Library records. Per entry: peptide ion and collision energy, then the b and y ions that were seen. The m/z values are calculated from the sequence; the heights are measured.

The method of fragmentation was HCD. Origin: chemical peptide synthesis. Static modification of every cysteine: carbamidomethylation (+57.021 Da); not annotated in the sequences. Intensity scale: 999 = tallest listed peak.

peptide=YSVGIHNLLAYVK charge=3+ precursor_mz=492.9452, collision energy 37
147.113 999 y1
246.181 607 y2
251.103 350 b2
386.193 17 b7²⁺
407.193 17 b4
409.245 333 y3
479.279 803 y8²⁺
480.282 438 y4
535.821 39 y9²⁺
564.332 187 y10²⁺
593.366 263 y5
613.866 88 y11²⁺
657.382 94 y12²⁺
706.450 220 y6
771.378 35 b7
820.493 490 y7
884.462 45 b8
957.552 289 y8
997.547 15 b9
1068.584 162 b10
1070.636 16 y9
1127.657 83 y10

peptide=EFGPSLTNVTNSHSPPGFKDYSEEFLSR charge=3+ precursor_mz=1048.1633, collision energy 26
175.119 29 y1
277.118 35 b2
334.140 28 b3
631.309 36 b6
787.878 51 y13²⁺
836.404 815 y14²⁺
879.920 224 y15²⁺
948.450 44 y16²⁺
991.966 133 y17²⁺
1030.484 248 y8
1099.511 602 y19²⁺
1145.511 118 y9
1149.045 196 y20²⁺
1206.067 381 y21²⁺
1247.590 54 b12
1256.591 999 y22²⁺
1313.133 229 y23²⁺
1356.649 141 y24²⁺
1405.175 142 y25²⁺
1433.686 259 y26²⁺
1471.681 128 b14
1671.801 197 y14

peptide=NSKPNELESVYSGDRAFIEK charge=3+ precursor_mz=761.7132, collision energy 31
147.113 226 y1
202.082 95 b2
276.155 133 y2
330.177 53 b3
389.239 115 y3
593.299 89 y10²⁺
670.315 139 b6
686.349 57 y12²⁺
763.446 58 y6
807.412 87 y14²⁺
874.416 58 b16²⁺
928.955 130 y16²⁺
947.950 78 b17²⁺
977.481 999 y17²⁺
999.474 53 b9
1004.492 55 b18²⁺
1022.527 200 y9
1098.543 65 b10
1185.590 266 y10
1284.658 60 y11
1371.690 138 y12
1500.733 64 y13

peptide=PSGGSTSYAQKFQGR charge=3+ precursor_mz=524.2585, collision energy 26
175.119 17 y1
185.092 153 b2
232.140 22 y2
242.114 17 b3
299.135 12 b4
318.185 27 y5²⁺
360.199 32 y3
382.214 11 y6²⁺
417.733 37 y7²⁺
499.264 27 y8²⁺
507.267 127 y4
542.780 17 y9²⁺
593.304 48 y10²⁺
635.362 70 y5
636.820 55 y11²⁺
665.331 76 y12²⁺
693.842 613 y13²⁺
737.358 999 y14²⁺
763.421 50 y6
834.458 41 y7
936.406 15 b10
997.521 16 y8

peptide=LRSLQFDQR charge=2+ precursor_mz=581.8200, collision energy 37
175.119 178 y1
270.192 62 b2
299.687 11 b5²⁺
303.178 999 y2
357.224 33 b3
418.204 27 y3
470.309 43 b4
525.278 22 y8²⁺
565.273 58 y4
598.367 111 b5
693.331 70 y5
745.436 53 b6
806.416 53 y6
860.462 667 b7
893.448 220 y7
988.521 34 b8

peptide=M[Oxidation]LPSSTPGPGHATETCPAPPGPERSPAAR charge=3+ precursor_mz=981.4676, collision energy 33
175.119 90 y1
246.156 19 y2
261.127 184 b2
329.193 26 y6²⁺
358.180 46 b3
414.246 49 y4
445.212 47 b4
470.752 13 y9²⁺
501.278 35 y5
519.278 15 y10²⁺
567.804 156 y11²⁺
633.291 23 b6
651.849 75 y13²⁺
657.379 31 y6
731.865 20 y14²⁺
782.388 69 y15²⁺
846.910 33 y16²⁺
897.434 131 y17²⁺
932.952 181 y18²⁺
1001.482 94 y19²⁺
1029.992 16 y20²⁺
1078.499 158 b11
1078.519 158 y21²⁺
1107.029 105 y22²⁺
1134.601 45 y11
1155.556 999 y23²⁺
1206.080 110 y24²⁺
1249.596 109 y25²⁺
1250.583 99 b13
1293.112 107 y26²⁺
1302.691 15 y13
1341.638 564 y27²⁺
1398.180 16 y28²⁺
1563.770 18 y15

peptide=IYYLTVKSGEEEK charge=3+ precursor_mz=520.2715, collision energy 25
147.113 25 y1
276.155 31 y2
277.155 151 b2
403.698 14 y7²⁺
405.198 11 y3
440.218 27 b3
453.232 8 y8²⁺
503.756 116 y9²⁺
560.298 139 y10²⁺
591.262 11 y5
641.830 999 y11²⁺
642.330 589 b11²⁺
678.294 63 y6
723.362 724 y12²⁺
806.389 50 y7
905.457 26 y8
1006.505 60 y9
1119.589 19 y10

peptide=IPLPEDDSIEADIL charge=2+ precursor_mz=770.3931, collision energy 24
132.102 48 y1
211.144 19 b2
245.186 145 y2
324.228 36 b3
360.213 23 y3
780.377 22 b7
867.409 76 b8
980.494 304 b9
1109.536 150 b10
1180.573 66 b11
1295.600 999 b12
1408.684 26 b13

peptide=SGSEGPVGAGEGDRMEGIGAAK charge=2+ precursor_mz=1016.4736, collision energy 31
145.061 81 b2
147.113 382 y1
218.150 682 y2
232.093 153 b3
289.187 293 y3
346.208 944 y4
361.135 70 b4
418.157 137 b5
459.293 133 y5
515.210 121 b6
516.314 409 y6
614.278 247 b7
645.357 60 y7
671.299 98 b8
709.838 250 y15²⁺
742.337 179 b9
758.820 37 b16²⁺
759.372 39 y16²⁺
776.397 38 y8
787.331 53 b17²⁺
807.899 602 y17²⁺
836.410 928 y18²⁺
872.384 88 b19²⁺
900.931 166 y19²⁺
907.902 72 b20²⁺
928.401 72 b11
932.498 369 y9
943.421 89 b21²⁺
944.447 188 y20²⁺
972.958 75 y21²⁺
1047.525 40 y10
1100.449 67 b13
1104.547 280 y11
1233.589 134 y12
1256.550 93 b14
1290.611 696 y13
1361.648 295 y14
1418.669 999 y15
1516.633 177 b16
1573.655 58 b17
1614.790 152 y17
1671.812 147 y18
1686.739 155 b18
1743.760 34 b19
1814.797 102 b20
1885.834 68 b21

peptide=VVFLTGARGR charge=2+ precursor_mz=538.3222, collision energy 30
175.119 194 y1
199.144 729 b2
232.140 90 y2
346.213 406 b3
365.720 173 y7²⁺
439.254 999 y8²⁺
459.279 35 y4
488.788 370 y9²⁺
516.300 352 y5
617.348 495 y6
730.432 220 y7
844.504 47 b8
877.500 471 y8
901.525 51 b9

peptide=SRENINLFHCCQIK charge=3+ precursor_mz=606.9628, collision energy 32
147.113 546 y1
260.197 170 y2
300.659 53 b5²⁺
357.680 213 b6²⁺
388.255 53 y3
414.222 230 b7²⁺
423.191 473 y6²⁺
487.226 358 b4
496.726 168 y7²⁺
548.286 278 y4
556.286 225 b9²⁺
600.310 401 b5
636.301 246 b10²⁺
708.317 751 y5
714.353 999 b6
716.316 486 b11²⁺
780.346 723 b12²⁺
827.437 899 b7
836.888 67 b13²⁺
845.376 927 y6
974.505 691 b8
992.444 353 y7
1111.564 81 b9

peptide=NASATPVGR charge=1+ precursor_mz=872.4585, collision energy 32
175.119 999 y1
186.087 272 b2
232.140 149 y2
344.156 189 b4
428.262 838 y4
445.204 290 b5
529.309 211 y5
600.346 192 y6
687.378 150 y7
758.416 189 y8

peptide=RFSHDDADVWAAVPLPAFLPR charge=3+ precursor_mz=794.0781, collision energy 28
175.119 7 y1
272.172 12 y2
350.711 87 y6²⁺
385.256 5 y3
407.253 4 y7²⁺
415.183 5 b7²⁺
455.779 52 y8²⁺
472.696 125 b8²⁺
505.313 16 y9²⁺
522.231 181 b9²⁺
528.268 7 b4
532.324 12 y4
603.361 9 y5
615.270 301 b10²⁺
643.295 14 b5
650.789 862 b11²⁺
686.307 555 b12²⁺
700.414 161 y6
735.842 75 b13²⁺
758.322 11 b6
784.368 7 b14²⁺
813.498 16 y7
829.359 7 b7
910.551 999 y8
944.386 44 b8
1009.619 61 y9
1043.454 134 b9
1080.656 73 y10
1151.693 30 y11
1229.533 12 b10
1300.571 8 b11
1337.773 10 y12
1371.608 35 b12
1470.676 49 b13
1680.813 3 b15